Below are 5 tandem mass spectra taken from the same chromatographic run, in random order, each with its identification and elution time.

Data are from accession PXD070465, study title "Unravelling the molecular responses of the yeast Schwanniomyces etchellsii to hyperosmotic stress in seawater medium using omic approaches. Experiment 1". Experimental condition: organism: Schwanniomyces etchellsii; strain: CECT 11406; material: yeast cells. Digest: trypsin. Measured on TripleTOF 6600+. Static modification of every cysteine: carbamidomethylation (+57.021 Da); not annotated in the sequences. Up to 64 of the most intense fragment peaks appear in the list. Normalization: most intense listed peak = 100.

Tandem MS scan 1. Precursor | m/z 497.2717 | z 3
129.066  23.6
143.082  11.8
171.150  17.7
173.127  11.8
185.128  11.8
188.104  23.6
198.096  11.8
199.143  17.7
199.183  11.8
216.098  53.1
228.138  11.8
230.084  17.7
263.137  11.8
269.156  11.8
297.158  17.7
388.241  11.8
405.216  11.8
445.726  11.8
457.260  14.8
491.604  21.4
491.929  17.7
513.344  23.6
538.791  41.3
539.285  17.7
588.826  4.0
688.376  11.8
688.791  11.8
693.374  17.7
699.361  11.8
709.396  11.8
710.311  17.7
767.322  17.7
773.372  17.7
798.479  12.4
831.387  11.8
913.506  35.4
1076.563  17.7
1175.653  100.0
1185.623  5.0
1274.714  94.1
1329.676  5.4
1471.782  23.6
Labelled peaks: y4 513.344, y7 798.479, y8 913.506, y8(2+) 457.260, y9 1076.563, y9(2+) 538.791, y10 1175.653, y11 1274.714, y12(2+) 688.376, b2 216.098, b3-H2O 297.158, a2 188.104, precursor-NH3(3+) 491.604, int. VV-CO 171.150, int. VV 199.143, int. VY 263.137
Best match: NTVVYDDAVKLPR
Match confidence: 99%
Runners-up: none
RT: 17.4 min

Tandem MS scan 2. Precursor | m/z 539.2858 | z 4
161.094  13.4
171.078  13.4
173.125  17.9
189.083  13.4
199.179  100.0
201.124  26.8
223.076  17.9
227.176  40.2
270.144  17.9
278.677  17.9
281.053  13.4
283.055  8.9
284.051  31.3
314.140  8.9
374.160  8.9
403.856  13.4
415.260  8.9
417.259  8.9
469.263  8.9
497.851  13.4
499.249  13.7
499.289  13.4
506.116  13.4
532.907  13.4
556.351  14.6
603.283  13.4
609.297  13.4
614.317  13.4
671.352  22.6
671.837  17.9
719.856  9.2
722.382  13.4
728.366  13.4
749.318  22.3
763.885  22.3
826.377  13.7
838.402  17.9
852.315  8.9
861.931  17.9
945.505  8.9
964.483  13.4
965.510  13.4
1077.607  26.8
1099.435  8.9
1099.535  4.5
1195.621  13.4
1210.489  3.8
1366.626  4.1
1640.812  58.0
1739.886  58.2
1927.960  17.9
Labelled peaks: y3 417.259, y6 838.402, y10(2+) 671.352, y11(2+) 728.366, y12(2+) 763.885, y13 1640.812, y14 1739.886, y15(3+) 614.317, y16 1927.960, y16(2+) 964.483, b2 227.176, b4 415.260, y11-NH3(2+) 719.856, y14-NH3(2+) 861.931, a2 199.179, int. IS 201.124
Best match: LISTVNANFIDKYEENRK
Match confidence: 99%
Runners-up: none
RT: 20.1 min

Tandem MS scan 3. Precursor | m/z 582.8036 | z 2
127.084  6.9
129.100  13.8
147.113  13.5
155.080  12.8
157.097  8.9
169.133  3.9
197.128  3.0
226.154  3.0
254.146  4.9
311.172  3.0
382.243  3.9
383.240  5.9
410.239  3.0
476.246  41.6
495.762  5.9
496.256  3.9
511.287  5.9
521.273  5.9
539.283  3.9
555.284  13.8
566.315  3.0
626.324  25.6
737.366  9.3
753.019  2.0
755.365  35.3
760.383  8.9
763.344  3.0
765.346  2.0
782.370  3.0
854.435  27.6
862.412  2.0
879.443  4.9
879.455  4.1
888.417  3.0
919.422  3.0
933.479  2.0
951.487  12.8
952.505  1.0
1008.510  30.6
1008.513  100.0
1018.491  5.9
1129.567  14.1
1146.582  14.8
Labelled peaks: y1 147.113, y3 383.240, y5 555.284, y6 626.324, y7 755.365, y8 854.435, y9 951.487, y9(2+) 476.246, y10 1008.510, b2 157.097, b4 311.172, b5 410.239, b6 539.283, b9 782.370, b10 919.422, b11 1018.491, y7-H2O 737.366, y9-H2O 933.479, y10-H2O(2+) 495.762, b6-H2O 521.273, a2 129.100, a5 382.243, a6 511.287, int. GP 155.080, int. PV-CO 169.133, int. PV 197.128
Best match: GVGPVEAGDHVK
Match confidence: 99%
Runners-up: none
RT: 7.4 min

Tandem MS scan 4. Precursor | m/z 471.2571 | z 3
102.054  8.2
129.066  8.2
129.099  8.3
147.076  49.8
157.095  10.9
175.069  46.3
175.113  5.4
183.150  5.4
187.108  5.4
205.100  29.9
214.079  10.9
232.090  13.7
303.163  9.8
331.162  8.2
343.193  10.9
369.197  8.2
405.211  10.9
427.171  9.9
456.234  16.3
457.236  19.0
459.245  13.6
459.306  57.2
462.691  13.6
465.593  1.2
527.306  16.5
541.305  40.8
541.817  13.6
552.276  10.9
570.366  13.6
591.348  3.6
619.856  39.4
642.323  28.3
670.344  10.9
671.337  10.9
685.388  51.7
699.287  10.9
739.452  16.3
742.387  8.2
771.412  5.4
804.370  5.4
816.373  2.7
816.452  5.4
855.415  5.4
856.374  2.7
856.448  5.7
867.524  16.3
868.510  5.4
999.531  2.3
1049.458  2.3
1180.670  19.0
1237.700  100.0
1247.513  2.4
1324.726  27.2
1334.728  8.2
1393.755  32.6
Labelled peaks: y4 527.306, y6 739.452, y7 867.524, y9(2+) 541.305, y10 1180.670, y11 1237.700, y12 1324.726, b2 175.069, b3 232.090, b4 331.162, b3-H2O 214.079, a2 147.076, a4 303.163, precursor-NH3(3+) 465.593, int. GV 157.095
Best match: SSGVDVQVISHKR
Match confidence: 90%
Runners-up: none
RT: 9.0 min

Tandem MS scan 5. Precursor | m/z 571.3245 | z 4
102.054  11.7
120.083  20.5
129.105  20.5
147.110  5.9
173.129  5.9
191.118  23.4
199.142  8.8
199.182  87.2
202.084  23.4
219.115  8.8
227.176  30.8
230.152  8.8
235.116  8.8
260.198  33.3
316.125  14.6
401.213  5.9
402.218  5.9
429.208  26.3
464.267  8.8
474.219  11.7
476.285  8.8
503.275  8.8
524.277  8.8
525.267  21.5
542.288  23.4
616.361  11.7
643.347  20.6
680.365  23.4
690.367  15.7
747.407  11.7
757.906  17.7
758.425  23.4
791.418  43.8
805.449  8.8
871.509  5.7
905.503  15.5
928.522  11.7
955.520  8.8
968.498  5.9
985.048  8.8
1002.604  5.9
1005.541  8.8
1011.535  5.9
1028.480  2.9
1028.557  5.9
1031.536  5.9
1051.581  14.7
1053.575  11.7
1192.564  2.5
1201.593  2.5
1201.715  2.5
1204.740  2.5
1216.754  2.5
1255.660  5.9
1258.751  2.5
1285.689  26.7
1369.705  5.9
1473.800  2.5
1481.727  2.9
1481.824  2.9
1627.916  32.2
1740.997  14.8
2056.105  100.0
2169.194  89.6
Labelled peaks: y2 260.198, y6 690.367, y7 791.418, y9 1051.581, y11 1285.689, y11(2+) 643.347, y13(2+) 757.906, y14 1627.916, y15 1740.997, y17(2+) 985.048, y18 2056.105, y18(2+) 1028.557, y19 2169.194, b2 227.176, b5 542.288, b11(2+) 616.361, y14-H2O(2+) 805.449, b5-H2O 524.277, b5-NH3 525.267, a2 199.182, int. SN 202.084, int. TK 230.152, int. SNN 316.125, int. LSNN 429.208, imm. E 102.054, imm. F 120.083
Best match: LLSNNLLTKPHFLTDVSELK
Match confidence: 99%
Runners-up: none
RT: 27.3 min